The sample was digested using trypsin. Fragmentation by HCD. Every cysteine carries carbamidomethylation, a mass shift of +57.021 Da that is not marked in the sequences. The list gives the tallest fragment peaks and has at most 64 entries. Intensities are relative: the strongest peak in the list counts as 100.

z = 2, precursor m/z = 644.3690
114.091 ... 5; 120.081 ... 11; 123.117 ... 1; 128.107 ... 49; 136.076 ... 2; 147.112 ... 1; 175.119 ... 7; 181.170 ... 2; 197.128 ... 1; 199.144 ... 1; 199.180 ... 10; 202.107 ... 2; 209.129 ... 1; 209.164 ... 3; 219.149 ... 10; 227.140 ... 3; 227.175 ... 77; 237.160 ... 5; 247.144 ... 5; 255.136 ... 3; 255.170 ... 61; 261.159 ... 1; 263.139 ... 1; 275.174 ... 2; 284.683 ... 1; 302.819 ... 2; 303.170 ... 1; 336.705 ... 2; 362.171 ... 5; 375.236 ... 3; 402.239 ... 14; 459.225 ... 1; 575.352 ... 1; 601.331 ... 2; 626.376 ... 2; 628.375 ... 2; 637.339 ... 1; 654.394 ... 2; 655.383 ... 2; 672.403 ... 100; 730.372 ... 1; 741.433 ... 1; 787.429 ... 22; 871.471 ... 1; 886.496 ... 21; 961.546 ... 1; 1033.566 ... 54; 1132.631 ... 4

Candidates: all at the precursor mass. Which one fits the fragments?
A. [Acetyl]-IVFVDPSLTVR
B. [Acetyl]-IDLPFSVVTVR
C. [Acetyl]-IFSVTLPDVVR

Option: A; peptide: [Acetyl]-IVFVDPSLTVR. Compare the matched b and y ions: 11 for A, 3 for B and 3 for C.

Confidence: 85%
Annotated peaks:
120.081	imm F
128.107	a1
175.119	y1
219.149	int VF-CO
227.175	a2
237.160	b2-H2O
247.144	int VF
255.170	b2
336.705	y6++
362.171	int FVD
375.236	y3
402.239	b3
459.225	int FVDP
575.352	y5
654.394	y6-H2O
655.383	y6-NH3
672.403	y6
787.429	y7
886.496	y8
1033.566	y9
1132.631	y10